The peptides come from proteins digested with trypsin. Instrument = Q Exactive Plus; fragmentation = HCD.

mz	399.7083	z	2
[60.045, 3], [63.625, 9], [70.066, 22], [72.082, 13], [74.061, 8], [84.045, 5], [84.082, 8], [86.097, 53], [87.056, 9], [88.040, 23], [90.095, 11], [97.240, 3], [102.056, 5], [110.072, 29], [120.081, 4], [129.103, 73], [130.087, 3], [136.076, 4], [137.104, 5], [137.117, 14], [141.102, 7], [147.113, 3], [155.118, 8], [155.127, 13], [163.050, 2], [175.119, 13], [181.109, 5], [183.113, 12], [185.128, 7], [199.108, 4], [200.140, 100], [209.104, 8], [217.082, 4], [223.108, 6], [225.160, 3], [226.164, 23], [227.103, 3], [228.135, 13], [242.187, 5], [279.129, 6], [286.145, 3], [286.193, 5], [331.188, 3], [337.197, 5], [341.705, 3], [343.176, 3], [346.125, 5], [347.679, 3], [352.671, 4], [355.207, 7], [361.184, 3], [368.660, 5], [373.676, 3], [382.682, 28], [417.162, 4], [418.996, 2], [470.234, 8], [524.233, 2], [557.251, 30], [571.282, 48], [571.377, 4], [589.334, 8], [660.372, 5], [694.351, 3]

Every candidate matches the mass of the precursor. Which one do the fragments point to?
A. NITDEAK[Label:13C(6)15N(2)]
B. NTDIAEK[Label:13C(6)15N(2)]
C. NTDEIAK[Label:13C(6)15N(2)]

NITDEAK[Label:13C(6)15N(2)], option A. Matching the b and y ions to the spectrum gives 7 for A, 2 for B and 2 for C.

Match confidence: secure, 99%
Peak labels:
mz,ion
74.06,immonium T
84.05,immonium E-H2O
86.10,immonium L/I
87.06,a_1
88.04,immonium D
102.06,immonium E
137.12,y_1-H2O
155.13,y_1
200.14,a_2
226.16,y_2
228.14,b_2
286.15,y_5++
337.20,y_3-H2O
346.13,int. TDE
355.21,y_3
417.16,int. TDEA
470.23,y_4
571.28,y_5